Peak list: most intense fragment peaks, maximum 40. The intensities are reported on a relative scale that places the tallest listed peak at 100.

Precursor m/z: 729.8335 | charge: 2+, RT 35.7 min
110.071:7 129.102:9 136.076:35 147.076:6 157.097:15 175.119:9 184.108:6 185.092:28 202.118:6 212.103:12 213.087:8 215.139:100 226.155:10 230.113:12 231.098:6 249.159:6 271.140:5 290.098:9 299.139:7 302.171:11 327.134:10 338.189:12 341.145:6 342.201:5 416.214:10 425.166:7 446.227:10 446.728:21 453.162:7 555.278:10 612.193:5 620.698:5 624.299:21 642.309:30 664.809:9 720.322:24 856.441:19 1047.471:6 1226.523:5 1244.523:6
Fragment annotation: 202.118 (a2), 212.103 (b2-H2O), 215.139 (y2), 230.113 (b2), 302.171 (y3), 341.145 (b3-H2O), 555.278 (int(PKEAE)), 642.309 (int(PKEAES)), 856.441 (y8), 1226.523 (b11-H2O), 1244.523 (b11)
Best match: (cam)-ATEEDPKEAESPV - 40%
Observed mass: 1457.652 Da

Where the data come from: The sample was obtained from Bos taurus. The sample: material: rod outer segment membranes. The protease here was trypsin. Fragment spectra were generated by HCD and measured on Orbitrap Exploris 480.